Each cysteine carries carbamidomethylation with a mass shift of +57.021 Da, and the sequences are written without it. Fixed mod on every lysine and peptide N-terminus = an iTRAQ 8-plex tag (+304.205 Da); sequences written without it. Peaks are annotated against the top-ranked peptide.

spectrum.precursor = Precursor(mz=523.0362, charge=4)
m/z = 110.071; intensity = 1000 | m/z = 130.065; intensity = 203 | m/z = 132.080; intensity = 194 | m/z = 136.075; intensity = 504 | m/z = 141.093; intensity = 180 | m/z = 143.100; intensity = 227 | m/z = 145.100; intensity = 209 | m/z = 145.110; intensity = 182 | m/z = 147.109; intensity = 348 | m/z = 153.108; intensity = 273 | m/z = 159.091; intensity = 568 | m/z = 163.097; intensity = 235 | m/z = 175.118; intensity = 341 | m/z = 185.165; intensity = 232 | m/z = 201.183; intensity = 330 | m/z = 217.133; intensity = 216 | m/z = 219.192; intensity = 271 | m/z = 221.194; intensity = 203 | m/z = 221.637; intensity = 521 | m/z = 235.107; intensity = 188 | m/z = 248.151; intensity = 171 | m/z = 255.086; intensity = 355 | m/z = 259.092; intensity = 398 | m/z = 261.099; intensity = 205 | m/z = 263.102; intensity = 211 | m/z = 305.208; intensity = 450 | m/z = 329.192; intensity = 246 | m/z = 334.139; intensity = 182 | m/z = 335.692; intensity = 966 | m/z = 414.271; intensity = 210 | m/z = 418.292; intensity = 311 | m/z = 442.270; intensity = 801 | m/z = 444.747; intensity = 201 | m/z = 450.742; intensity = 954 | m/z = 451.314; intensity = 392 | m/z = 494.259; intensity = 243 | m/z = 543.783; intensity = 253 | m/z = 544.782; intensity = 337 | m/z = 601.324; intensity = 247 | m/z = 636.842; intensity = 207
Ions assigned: 110.07 imm. H | 175.12 y1 | 221.64 b1²⁺ | 235.11 internal DF-CO | 263.10 internal DF | 329.19 y3 | 334.14 internal DFA | 335.69 b3²⁺ | 414.27 a1 | 442.27 b1 | 444.75 b5²⁺ | 450.74 y9²⁺ | 494.26 y10²⁺ | 544.78 y11²⁺ | 601.32 y12²⁺ | 636.84 y13²⁺
Peptide matches:
- HIDFALTSPFGGGRPGR	confident
Elemental formula: C87[13C]7H145N28[15N]O25; Precursor mass error: -0.7 ppm; Cleavages seen: 9 of 16; Precursor neutral mass: 2088.116 Da; Order not fixed by the main ion series: I2-D3, P9-R14, P15-G16

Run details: Sample: Prorocentrum donghaiense. The peptides come from proteins digested with trypsin. Mass spectrometer Q Exactive, fragmentation HCD.